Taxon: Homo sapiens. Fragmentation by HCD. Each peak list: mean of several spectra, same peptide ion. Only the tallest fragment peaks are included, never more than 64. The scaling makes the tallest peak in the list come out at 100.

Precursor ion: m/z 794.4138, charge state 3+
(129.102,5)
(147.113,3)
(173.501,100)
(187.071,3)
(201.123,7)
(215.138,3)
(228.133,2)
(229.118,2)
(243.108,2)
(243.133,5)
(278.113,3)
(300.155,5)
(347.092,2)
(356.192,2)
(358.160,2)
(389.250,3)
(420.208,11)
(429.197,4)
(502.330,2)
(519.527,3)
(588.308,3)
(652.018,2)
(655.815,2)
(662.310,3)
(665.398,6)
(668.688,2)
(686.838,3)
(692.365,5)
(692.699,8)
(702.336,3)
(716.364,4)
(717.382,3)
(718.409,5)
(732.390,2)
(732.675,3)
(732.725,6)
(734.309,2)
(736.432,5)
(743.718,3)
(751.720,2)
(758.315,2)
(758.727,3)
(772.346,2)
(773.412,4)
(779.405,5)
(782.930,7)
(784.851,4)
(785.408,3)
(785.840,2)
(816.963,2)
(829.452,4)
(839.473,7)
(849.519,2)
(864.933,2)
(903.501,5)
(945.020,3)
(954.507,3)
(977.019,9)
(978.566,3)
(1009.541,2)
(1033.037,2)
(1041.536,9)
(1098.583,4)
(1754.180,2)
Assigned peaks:
y3	389.250
y4	502.330
y5	665.398
y6	736.432
y7	849.519
y8	978.566
y12^2	718.409
y13^2	782.930
y14^2	839.473
y15^2	903.501
y16^2	977.019
y17^2	1041.536
y18^3	732.390
b2	187.071
b3	300.155
b4	429.197
b12^2	702.336
y16-CH4SO^2	945.020
y17-CH4SO^2	1009.541
int(DLE)	358.160
y18^3 13C	732.725
Call: ADLEM(+15.99)QIESLKEELAYLKKN, almost certain, 99%
Chemical formula: C104H173N25O36S; Matched intensity: 29%; Bonds covered: 13 of 19; Source protein: Keratin, type I cytoskeletal 14 (KRT14, P02533); Residues: 233-252; Organism: Homo sapiens